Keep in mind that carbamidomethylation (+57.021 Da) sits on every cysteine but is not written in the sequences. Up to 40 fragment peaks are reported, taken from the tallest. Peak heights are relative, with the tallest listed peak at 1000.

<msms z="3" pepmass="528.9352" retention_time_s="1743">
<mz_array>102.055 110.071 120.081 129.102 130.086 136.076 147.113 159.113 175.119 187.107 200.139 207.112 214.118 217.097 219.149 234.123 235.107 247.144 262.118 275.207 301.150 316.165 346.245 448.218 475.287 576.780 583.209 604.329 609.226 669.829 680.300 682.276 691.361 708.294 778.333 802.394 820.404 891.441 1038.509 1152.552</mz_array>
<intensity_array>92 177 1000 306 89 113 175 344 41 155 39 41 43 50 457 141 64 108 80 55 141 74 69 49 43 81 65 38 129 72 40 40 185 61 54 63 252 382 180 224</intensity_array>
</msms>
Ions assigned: y1 +K (147.113) | y2 +K (275.207) | y3 +A (346.245) | y4 +E (475.287) | y5 +E (604.329) | y6 +S (691.361) | y7 +E (820.404) | y8 +A (891.441) | y9 +F (1038.509) | y10 +N (1152.552) | y10++ (576.780) | y12++ +SV (669.829) | b2 +VF (247.144) | y1-H2O (129.102) | y1-NH3 (130.086) | y7-H2O (802.394) | b3-H2O (316.165) | a2 (219.149) | int(SV-CO) (159.113) | int(SV) (187.107) | int(AK) (200.139) | int(FS-CO) (207.112) | int(VN) (214.118) | int(FS-H2O) (217.097) | int(NF-CO) (234.123) | int(FS) (235.107) | int(NF) (262.118) | int(SVN) (301.150) | int(FSVN) (448.218) | imm E (102.055) | imm F (120.081)
Top hit: VFSVNFAESEEAKK (firm, 99%)
Modified residues: none
Elemental formula: C71H109N17O24
Theoretical neutral mass: 1583.7831 Da
Mass error: +0.4 ppm
Bonds covered: 11 of 13
Observed mass: 1583.784 Da
Order not shown by the fragments: V1-F2, S3-V4

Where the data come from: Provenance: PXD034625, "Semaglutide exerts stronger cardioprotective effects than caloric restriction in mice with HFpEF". This sample is of Mus musculus origin. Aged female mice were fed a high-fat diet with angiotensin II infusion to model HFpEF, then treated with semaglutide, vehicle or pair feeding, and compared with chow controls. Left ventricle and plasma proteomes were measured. Sample conditions: material: blood plasma. Proteins were subjected to digestion with trypsin. Tandem mass spectra were obtained by HCD.